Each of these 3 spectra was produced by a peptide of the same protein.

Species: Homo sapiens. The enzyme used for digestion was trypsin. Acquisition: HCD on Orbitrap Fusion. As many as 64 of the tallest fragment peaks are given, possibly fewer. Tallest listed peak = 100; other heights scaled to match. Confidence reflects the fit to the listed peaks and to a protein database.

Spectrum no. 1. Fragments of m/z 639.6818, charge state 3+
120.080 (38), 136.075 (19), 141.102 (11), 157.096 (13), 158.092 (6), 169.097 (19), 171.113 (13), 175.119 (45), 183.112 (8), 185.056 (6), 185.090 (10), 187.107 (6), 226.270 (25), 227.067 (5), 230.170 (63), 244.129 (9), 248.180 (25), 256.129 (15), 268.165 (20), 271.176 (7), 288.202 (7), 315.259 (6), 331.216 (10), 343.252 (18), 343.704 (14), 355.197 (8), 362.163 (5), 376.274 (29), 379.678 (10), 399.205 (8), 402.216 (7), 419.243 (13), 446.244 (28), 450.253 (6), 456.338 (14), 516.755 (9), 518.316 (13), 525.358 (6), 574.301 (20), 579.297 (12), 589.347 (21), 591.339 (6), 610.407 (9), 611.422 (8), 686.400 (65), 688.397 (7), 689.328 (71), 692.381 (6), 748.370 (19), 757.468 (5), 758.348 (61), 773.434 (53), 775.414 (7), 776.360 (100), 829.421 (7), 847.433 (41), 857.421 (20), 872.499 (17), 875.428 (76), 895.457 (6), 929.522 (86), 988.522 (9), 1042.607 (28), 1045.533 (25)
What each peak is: y1 175.119; y2 288.202; y3 419.243; y4 518.316; y5 589.347; y6 686.400; y6 2+ 343.704; y7 773.434; y8 872.499; y9 929.522; y10 1042.607; b1 331.216; b2 446.244; b3 574.301; b4 689.328; b5 776.360; b6 875.428; b7 988.522; b8 1045.533; y1-NH3 158.092; y2-NH3 271.176; y3-NH3 402.216; b5-H2O 758.348; b6-H2O 857.421; a5 748.370; a6 847.433; PA-CO internal 141.102; GV internal 157.096; PA internal 169.097; IG internal 171.113; SP internal 185.090; SV internal 187.107; GVS internal 244.129; SPA internal 256.129; PAV internal 268.165; VSPA internal 355.197; PAVM internal 399.205; whole tag 230.170
Proposed peptide: [+229.1629]-TDQDSVIGVSPAVMIR
Est. probability: 0.99

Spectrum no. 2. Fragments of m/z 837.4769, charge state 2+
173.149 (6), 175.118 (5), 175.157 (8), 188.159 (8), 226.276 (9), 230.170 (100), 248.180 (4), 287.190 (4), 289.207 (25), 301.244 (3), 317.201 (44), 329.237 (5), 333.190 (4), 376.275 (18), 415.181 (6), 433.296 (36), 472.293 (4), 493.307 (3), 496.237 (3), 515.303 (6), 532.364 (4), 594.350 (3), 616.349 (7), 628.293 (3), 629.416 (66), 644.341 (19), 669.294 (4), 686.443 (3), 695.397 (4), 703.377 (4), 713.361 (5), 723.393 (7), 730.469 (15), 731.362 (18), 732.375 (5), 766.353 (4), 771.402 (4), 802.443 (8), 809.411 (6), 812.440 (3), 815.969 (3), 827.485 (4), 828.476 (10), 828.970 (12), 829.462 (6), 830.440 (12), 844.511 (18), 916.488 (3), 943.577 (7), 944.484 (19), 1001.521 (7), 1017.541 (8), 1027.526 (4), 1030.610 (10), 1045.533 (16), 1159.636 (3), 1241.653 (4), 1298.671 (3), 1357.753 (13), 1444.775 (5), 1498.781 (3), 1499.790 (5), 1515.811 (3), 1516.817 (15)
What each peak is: y1 376.275; y2 433.296; y3 532.364; y4 629.416; y5 730.469; y6 844.511; y7 943.577; y7 2+ 472.293; y8 1030.610; y9 1159.636; y11 1357.753; b1 317.201; b3 515.303; b4 644.341; b6 830.440; b7 944.484; b8 1045.533; b10 1241.653; b11 1298.671; y6-NH3 827.485; b5-H2O 713.361; b6-H2O 812.440; b8-H2O 1027.526; a1 289.207; a4 616.349; a6 802.443; a7 916.488; a8 1017.541; precursor-H2O 2+ 828.476; precursor-NH3 2+ 828.970; PTES internal 415.181; PTESVN internal 628.293; whole tag 230.170
Proposed peptide: [+229.1629]-SPTESVNTPVGK[+229.1629]
Est. probability: 0.99

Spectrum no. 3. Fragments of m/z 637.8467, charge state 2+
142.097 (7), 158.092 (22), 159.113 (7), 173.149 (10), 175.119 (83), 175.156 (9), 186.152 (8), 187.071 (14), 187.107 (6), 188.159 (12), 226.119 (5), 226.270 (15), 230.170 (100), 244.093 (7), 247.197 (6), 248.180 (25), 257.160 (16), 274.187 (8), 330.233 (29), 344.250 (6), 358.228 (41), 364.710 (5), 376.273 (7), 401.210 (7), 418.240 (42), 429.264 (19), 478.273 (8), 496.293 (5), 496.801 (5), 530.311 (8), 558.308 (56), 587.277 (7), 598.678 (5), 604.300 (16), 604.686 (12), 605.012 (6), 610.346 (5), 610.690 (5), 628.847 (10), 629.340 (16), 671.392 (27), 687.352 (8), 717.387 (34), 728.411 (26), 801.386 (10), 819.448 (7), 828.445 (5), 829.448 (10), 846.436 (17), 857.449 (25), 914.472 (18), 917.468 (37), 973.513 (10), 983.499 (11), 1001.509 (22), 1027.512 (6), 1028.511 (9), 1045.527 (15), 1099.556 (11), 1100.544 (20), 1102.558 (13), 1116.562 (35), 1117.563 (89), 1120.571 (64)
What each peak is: y1 175.119; y2 274.187; y4 418.240; y6 604.300; y7 717.387; y8 846.436; y9 917.468; b1 358.228; b2 429.264; b3 558.308; b4 671.392; b5 728.411; b6 857.449; b7 914.472; b8 1001.509; y1-NH3 158.092; y2-NH3 257.160; y4-NH3 401.210; y6-NH3 587.277; b8-H2O 983.499; a1 330.233; a3 530.311; a8 973.513; precursor-H2O 2+ 628.847; precursor-NH3 2+ 629.340; SV-CO internal 159.113; GE internal 187.071; SV internal 187.107; GEG internal 244.093; whole tag 230.170
Proposed peptide: [+229.1629]-QAEIGEGSVR
Est. probability: 0.99

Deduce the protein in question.
MAP kinase-activating death domain protein (MADD, Q8WXG6).